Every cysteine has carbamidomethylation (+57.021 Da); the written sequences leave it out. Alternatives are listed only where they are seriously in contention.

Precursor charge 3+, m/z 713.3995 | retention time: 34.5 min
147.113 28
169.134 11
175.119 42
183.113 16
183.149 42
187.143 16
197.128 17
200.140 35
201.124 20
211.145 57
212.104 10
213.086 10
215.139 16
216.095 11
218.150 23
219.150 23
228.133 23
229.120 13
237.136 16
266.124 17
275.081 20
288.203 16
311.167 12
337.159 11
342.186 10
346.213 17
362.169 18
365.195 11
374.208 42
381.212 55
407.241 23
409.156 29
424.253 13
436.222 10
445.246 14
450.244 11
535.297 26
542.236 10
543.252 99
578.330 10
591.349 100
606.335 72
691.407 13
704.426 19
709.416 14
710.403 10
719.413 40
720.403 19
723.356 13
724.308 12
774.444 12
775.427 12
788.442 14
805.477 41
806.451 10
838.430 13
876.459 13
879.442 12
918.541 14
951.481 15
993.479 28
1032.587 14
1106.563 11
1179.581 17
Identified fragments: y1 at 147.113, y2-18 at 200.140, y2-17 at 201.124, y2 at 218.150, HQA internal at 337.159, PIY internal at 374.208, y3 at 381.212, b4 at 407.241, PIYA internal at 445.246, HQAI internal at 450.244, b5 at 535.297, y5 at 591.349, b6 at 606.335, y6 at 704.426, b7 at 719.413, y7-17 at 788.442, y7 at 805.477, b8 at 879.442, b9 at 993.479, y18-17^2 at 1032.587, b10 at 1106.563
Candidates:
1. GLVHQAICNLNITLPIYAK (0.99)
Chemical formula: C97H160N26O26S; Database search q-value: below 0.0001; From protein: Ankyrin-2 (Ank2, Q8C8R3); Species: Mus musculus; Observed mass: 2137.177 Da; Order not fixed by the main ion series: G1-H4, N11-I12, P15-I16

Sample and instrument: The specimen is from Mus musculus. Sample conditions: strain: C57BL/6J; material: retina; extract: global proteome (no glycan enrichment). Proteins were digested with trypsin. Spectra were recorded on LTQ Orbitrap Velos using HCD fragmentation.